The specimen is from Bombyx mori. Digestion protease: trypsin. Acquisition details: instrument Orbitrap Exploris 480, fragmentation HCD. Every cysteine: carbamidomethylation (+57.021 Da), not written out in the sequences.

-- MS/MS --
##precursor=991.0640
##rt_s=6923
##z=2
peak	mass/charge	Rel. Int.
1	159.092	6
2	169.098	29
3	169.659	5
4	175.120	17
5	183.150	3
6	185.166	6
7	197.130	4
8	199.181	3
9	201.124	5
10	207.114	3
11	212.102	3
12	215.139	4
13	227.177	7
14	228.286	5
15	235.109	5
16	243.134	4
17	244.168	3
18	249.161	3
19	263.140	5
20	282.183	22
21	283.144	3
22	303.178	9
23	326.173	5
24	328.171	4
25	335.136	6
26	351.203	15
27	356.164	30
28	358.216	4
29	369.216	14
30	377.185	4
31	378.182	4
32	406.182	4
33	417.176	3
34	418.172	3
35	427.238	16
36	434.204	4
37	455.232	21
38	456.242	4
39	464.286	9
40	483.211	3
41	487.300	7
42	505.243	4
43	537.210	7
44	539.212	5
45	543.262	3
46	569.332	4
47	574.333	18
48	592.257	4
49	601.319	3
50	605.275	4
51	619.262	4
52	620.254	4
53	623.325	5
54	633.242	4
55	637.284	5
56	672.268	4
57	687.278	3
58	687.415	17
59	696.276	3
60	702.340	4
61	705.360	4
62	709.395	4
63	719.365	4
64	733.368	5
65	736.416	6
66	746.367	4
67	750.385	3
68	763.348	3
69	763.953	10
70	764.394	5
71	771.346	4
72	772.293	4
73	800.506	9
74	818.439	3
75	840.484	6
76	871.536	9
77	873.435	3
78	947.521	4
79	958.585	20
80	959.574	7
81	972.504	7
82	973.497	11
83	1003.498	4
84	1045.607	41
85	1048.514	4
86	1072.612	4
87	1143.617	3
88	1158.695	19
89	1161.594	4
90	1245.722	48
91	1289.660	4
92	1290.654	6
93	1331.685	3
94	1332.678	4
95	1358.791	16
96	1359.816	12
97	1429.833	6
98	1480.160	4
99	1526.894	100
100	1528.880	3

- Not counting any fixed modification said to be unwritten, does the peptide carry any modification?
  Yes, it carries cyclisation to pyroglutamate on the N-terminus.

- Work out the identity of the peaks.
  int(PA) (169.098); y1 (175.120); int(VP) (197.130); int(LL-CO) (199.181); int(LS) (201.124); int(LL) (227.177); int(PAL) (282.183); y3 (303.178); a3 (328.171); b3 (356.164); int(PALS) (369.216); a4 (427.238); b4 (455.232); y5 (487.300); int(PALSLS) (569.332); y6 (574.333); b6 (623.325); y7 (687.415); b7 (736.416); y16^2 (763.953); y8 (800.506); y9 (871.536); y10 (958.585); y11 (1045.607); y12 (1158.695); y13 (1245.722); y14 (1358.791); y15 (1429.833); y16 (1526.894)

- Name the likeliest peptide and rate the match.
  [Gln->pyro-Glu]-QMLVPALSLSSALLSALGAR, probability 99%

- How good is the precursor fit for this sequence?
  From the calculated m/z, 991.0612, an error of +2.9 ppm follows.